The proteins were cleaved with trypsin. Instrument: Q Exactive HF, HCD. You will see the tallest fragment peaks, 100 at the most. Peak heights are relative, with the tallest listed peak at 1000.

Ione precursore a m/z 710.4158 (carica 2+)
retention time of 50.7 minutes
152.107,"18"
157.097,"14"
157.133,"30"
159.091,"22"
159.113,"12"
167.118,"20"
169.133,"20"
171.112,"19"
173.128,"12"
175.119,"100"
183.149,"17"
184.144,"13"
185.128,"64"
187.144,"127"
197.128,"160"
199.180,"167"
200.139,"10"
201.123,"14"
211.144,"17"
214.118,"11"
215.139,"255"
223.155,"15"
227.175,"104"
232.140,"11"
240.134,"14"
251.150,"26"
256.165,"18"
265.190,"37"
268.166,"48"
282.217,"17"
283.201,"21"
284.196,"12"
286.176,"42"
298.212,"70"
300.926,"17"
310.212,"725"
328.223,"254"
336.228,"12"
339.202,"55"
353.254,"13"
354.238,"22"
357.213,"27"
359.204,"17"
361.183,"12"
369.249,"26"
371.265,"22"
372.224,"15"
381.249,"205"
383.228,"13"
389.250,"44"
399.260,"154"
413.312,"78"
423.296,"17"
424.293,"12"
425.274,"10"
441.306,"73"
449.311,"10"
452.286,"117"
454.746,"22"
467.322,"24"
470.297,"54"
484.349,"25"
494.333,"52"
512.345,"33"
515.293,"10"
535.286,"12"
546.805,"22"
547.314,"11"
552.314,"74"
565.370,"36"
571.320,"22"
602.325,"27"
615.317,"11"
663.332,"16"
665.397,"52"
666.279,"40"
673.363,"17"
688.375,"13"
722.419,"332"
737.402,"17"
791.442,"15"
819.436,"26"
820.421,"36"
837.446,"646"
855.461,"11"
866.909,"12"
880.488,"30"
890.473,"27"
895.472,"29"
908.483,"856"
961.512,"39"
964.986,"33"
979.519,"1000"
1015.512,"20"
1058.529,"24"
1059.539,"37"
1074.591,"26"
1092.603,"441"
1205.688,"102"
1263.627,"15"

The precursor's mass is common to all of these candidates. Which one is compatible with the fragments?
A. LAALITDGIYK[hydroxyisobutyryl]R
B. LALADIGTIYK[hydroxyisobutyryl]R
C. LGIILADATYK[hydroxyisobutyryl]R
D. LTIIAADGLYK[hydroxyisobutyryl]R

Final answer: D, LTIIAADGLYK[hydroxyisobutyryl]R. Matching b and y ions: 9 for A, 7 for B, 5 for C and 16 for D.

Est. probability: 90%
Fragment annotation:
* 979.52 = y8
* 908.48 = y7
* 310.21 = b3-18
* 837.45 = y6
* 1092.60 = y9
* 722.42 = y5
* 215.14 = b2
* 328.22 = b3
* 199.18 = internal II-28
* 197.13 = b2-18
* 399.26 = internal TIIA
* 187.14 = a2
* 227.18 = internal II
* 1205.69 = y10
* 175.12 = y1
* 413.31 = a4
* 552.31 = y3
* 441.31 = b4
* 298.21 = internal IIA
* 185.13 = internal IA
* 494.33 = b5-18
* 665.40 = y4
* 389.25 = y2
* 961.51 = y8-18
* 565.37 = b6-18
* 820.42 = y6-17
* 512.35 = b5
* 157.13 = internal IA-28
* 890.47 = y7-18
* 1074.59 = y9-18
* 369.25 = internal IIAA
* 819.44 = y6-18
* 484.35 = a5
* 546.81 = y9(2+)
* 454.75 = y7(2+)
* 171.11 = internal GL
* 256.17 = internal IAA
* 423.30 = b4-18
* 372.22 = y2-17
* 535.29 = y3-17